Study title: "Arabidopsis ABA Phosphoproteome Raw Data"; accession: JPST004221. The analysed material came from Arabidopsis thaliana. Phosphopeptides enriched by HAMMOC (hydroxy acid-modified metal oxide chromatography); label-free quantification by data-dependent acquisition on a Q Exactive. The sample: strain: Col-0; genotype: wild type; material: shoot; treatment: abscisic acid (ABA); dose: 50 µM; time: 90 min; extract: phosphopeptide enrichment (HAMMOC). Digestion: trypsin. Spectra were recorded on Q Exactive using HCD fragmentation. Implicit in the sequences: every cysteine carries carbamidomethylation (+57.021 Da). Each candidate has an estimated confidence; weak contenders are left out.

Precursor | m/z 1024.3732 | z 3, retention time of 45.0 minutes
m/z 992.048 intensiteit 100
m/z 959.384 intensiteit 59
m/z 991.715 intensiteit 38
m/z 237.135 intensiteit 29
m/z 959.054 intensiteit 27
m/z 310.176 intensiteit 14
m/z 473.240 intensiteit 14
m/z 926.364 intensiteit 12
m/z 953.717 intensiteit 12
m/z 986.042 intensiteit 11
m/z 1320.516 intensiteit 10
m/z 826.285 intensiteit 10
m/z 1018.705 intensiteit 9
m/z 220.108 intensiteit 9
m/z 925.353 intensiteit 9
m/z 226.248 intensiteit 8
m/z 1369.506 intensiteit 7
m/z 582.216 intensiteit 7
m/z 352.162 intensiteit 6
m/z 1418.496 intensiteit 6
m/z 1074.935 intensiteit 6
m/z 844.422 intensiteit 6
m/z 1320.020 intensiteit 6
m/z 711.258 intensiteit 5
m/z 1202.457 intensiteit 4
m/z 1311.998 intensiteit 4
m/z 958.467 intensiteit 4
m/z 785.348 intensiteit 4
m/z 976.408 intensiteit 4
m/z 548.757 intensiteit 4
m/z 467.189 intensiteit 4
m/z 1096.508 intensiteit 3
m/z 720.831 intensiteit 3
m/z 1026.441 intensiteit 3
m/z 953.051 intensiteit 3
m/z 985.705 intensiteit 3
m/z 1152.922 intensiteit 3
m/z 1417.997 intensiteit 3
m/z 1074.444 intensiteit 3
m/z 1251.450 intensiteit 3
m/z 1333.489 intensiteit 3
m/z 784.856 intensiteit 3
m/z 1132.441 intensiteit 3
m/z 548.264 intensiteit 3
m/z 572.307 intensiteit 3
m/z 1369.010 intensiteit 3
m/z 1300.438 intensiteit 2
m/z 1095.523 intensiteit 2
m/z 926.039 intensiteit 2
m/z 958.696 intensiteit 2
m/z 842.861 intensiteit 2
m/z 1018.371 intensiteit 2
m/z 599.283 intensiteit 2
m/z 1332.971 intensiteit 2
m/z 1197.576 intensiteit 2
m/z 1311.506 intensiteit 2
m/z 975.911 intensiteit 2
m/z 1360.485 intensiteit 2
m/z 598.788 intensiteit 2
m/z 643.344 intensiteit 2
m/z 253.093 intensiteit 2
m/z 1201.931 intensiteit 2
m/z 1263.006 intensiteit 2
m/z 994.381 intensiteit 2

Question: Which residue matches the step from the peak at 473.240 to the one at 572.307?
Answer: gap=99.067; residue=valine (V); residue mass=99.068

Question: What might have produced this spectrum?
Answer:
1) VHDDDEDVS(ph)S(ph)EDENETHNSNAVYYK (0.95)

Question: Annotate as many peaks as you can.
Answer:
y2	310.176
y3	473.240
y4	572.307
y5	643.344
y7	844.422
y8	958.467
y9	1095.523
y9++	548.264
y10++	598.788
y13++	784.856
y22++	1360.485
y23++	1417.997
b2	237.135
b3	352.162
b4	467.189
b5	582.216
b6	711.258
b7	826.285
b8	925.353
y23-H3PO4++	1369.010
b9-H3PO4	994.381
p-H3PO4+++	991.715
p-H2O+++	1018.371
p-NH3+++	1018.705
p-H3PO4+++ isotope	992.048
y23-H3PO4++ isotope	1369.506
y23++ isotope	1418.496

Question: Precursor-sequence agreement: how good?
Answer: m/z (calc) = 1024.3748; error = -1.6 ppm.

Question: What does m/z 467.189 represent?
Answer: What appears at m/z 467.189 is b4, namely the first 4 residues (VHDD), charge 1+.